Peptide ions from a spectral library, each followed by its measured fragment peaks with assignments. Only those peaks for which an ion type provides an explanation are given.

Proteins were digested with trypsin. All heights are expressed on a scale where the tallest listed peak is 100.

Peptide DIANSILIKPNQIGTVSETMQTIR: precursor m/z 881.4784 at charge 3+
175.1185 | 17 [y1]
186.0868 | 6 [int AN]
201.1228 | 81 [a2]
202.0816 | 7 [int NS]
227.1744 | 8 [int IL]
229.1178 | 46 [b2]
242.1855 | 6 [int IK]
255.1088 | 8 [int ANS-18]
273.1186 | 11 [int ANS]
300.1547 | 17 [b3]
314.2066 | 7 [int SIL]
315.1657 | 8 [int NSI]
340.1609 | 14 [int PNQ]
386.2017 | 6 [a4]
389.2484 | 10 [y3]
414.1964 | 10 [b4]
428.2489 | 6 [int NSIL]
453.2431 | 8 [int PNQI]
468.2553 | 9 [int KPNQ]
483.2182 | 13 [b5-18]
501.2300 | 20 [b5]
517.3085 | 10 [y4]
581.3386 | 17 [b11-18^2+]
596.3025 | 14 [b6-18]
597.2906 | 7 [b6-17]
614.3131 | 13 [b6]
648.3447 | 14 [y5]
710.3705 | 11 [b7-17]
727.3943 | 9 [b7]
749.3951 | 27 [y6]
828.9188 | 7 [y15-18^2+]
837.9261 | 13 [y15^2+]
840.4780 | 7 [b8]
878.4385 | 22 [y7]
893.4678 | 12 [y16-17^2+]
901.9722 | 36 [y16^2+]
958.5172 | 8 [y17^2+]
959.0156 | 14 [y17^2+ isotope]
965.4691 | 100 [y8]
1015.0551 | 20 [y18^2+]
1064.5347 | 23 [y9]
1071.5957 | 10 [y19^2+]
1115.1107 | 6 [y20^2+]
1165.5809 | 12 [y10]
1172.1289 | 9 [y21^2+]
1204.5938 | 11 [y11-18]
1207.6536 | 10 [y22^2+]
1222.6060 | 66 [y11]
1335.6874 | 12 [y12]
1674.8444 | 25 [y15]
P(correct): 99%